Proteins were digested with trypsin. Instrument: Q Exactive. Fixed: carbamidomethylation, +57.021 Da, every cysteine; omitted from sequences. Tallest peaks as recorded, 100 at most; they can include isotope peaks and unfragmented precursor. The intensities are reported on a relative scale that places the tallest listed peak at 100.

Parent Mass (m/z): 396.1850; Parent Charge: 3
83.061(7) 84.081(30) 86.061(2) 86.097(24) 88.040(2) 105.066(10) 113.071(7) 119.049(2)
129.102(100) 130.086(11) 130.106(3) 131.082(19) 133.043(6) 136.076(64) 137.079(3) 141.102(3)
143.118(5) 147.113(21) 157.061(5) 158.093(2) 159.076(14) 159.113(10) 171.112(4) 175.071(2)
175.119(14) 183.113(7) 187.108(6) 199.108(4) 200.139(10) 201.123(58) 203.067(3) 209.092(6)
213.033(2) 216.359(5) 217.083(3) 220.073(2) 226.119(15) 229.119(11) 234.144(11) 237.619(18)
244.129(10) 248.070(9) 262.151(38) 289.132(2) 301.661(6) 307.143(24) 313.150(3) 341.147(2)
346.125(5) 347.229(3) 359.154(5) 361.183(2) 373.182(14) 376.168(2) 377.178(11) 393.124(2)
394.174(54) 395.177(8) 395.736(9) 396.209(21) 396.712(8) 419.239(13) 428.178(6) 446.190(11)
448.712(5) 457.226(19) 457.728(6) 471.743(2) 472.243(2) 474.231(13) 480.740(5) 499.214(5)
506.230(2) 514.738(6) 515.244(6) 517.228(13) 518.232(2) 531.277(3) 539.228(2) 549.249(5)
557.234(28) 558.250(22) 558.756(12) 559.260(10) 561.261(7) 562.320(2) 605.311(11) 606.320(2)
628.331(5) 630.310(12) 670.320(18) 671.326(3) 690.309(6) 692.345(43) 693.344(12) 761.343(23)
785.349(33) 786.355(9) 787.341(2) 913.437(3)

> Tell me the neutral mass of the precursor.
The expression (m/z − 1.00728) × 3 evaluates to 1185.533 Da.

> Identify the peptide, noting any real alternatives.
#1 ASDKDLYSCK 99%

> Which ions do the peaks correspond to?
84.081 immonium K-NH3
86.097 immonium L/I
88.040 immonium D
129.102 y1-H2O
130.086 y1-NH3
130.106 y1-H2O M+1
131.082 a2
133.043 immonium C(cam)
136.076 immonium Y
137.079 immonium Y M+1
147.113 y1
159.076 b2
289.132 y2-H2O
307.143 y2
359.154 int. DKD
376.168 y3-H2O
394.174 y3
395.177 y3 M+1
446.190 int. SDKD
448.712 y7-NH3++
457.226 y7++
457.728 y7++ M+1
472.243 int. DKDL
499.214 b5-H2O
506.230 y8-NH3++
514.738 y8++
515.244 y8++ M+1
517.228 b5
518.232 b5 M+1
539.228 y4-H2O
549.249 y9-H2O++
557.234 y4
558.250 y9++
558.756 y9++ M+1
559.260 y9++ M+2
630.310 b6
670.320 y5
671.326 y5 M+1
785.349 y6
786.355 y6 M+1
913.437 y7
Probable second peptide in the scan: DLAKAESPDSR/3 at m/z 396.87, with y1 175.119, b2 229.119, y2 262.151, y3 377.178, y4 474.231, y5 561.261, b6 628.331, y6 690.309, y7 761.343